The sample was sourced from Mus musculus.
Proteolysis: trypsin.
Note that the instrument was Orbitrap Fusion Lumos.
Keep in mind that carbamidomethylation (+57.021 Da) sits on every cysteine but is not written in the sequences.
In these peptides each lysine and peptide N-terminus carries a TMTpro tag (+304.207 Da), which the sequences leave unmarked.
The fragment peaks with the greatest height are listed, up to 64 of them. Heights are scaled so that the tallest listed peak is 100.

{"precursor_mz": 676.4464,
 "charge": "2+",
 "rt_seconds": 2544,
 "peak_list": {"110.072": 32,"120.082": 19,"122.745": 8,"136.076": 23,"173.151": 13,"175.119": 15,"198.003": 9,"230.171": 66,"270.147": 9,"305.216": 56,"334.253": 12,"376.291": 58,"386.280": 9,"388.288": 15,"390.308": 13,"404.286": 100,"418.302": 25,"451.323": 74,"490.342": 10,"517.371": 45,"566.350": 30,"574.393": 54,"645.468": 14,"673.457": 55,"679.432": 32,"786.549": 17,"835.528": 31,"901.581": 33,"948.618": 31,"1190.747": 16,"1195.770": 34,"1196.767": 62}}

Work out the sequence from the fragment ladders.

Precursor m/z 676.4464 at 2+ works out to 1350.878 Da neutral mass.

The y-ion series, read from the C-terminus, with a start of 19.018 (water plus a proton):
y1 451.323: +432.305 = K(+304.21)
y2 566.350: +115.027 = D
y3 679.432: +113.082 = L/I
y(n) 835.528: +156.096 = possibly R, or G + V
y(n) 948.618: +113.090 = L/I
Delta mass, final y ion to intact peptide (MH+): 403.27 = V with the terminal +304.21

From the N-terminus, the b series, with one proton (1.007) as its origin:
b1 404.286: +403.279 = V with the terminal +304.21
b2 517.371: +113.085 = L/I
b3 574.393: +57.022 = G
b4 673.457: +99.064 = V
b5 786.549: +113.092 = L/I
b6 901.581: +115.032 = D
Beyond the last b ion, up to the whole peptide (MH+, less water): 432.29 = K(+304.21)

Peptide matched to the spectrum: VLGVIDK, computed mass 1350.873 Da. Note that the steps do not separate L from I.

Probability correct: 99%
Labelled peaks:
b1 404.286
y1 451.323
a1 376.291
tag ion 305.216
b4 673.457
b3 574.393
b2 517.371
b6 901.581
y3 679.432
y6 948.618
y5 835.528
y2 566.350
b5 786.549
a4 645.468